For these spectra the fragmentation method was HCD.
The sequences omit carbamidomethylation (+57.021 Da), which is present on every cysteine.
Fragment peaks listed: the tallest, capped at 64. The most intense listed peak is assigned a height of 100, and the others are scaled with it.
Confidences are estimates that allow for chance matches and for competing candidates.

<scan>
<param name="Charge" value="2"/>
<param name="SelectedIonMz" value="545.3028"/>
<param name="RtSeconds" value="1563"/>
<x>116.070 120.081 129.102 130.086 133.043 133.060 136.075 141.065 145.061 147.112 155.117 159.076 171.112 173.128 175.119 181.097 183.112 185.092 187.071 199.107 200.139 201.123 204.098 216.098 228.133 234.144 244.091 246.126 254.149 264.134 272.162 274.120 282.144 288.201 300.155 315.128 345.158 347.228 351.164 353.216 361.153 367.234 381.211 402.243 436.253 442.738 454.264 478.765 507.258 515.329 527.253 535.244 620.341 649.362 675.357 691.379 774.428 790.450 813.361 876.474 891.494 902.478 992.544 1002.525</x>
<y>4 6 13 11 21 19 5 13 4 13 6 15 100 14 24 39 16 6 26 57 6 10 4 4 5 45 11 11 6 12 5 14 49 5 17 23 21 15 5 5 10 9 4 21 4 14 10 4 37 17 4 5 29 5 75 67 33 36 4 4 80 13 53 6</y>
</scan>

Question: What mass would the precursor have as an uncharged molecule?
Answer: (m/z − 1.00728) × 2 = 1088.591 Da.

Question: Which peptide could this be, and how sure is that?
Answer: PTTVALCISK [99%]

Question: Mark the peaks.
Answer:
| m/z | ion |
|---|---|
| 129.10 | y1-H2O+ |
| 130.09 | y1-NH3+ |
| 133.04 | imm(C(cam)) |
| 147.11 | y1+ |
| 171.11 | a2+ |
| 173.13 | int. TV-CO |
| 181.10 | b2-H2O+ |
| 183.11 | int. TV-H2O |
| 199.11 | b2+ |
| 201.12 | int. TV |
| 234.14 | y2+ |
| 246.13 | int. LC-CO |
| 272.16 | a3+ |
| 274.12 | int. LC |
| 282.14 | b3-H2O+ |
| 300.16 | b3+ |
| 345.16 | int. ALC |
| 347.23 | y3+ |
| 361.15 | int. CIS |
| 381.21 | b4-H2O+ |
| 507.26 | y4+ |
| 620.34 | y5+ |
| 691.38 | y6+ |
| 790.45 | y7+ |
| 891.49 | y8+ |
| 992.54 | y9+ |

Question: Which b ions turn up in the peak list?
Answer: b2 and b3.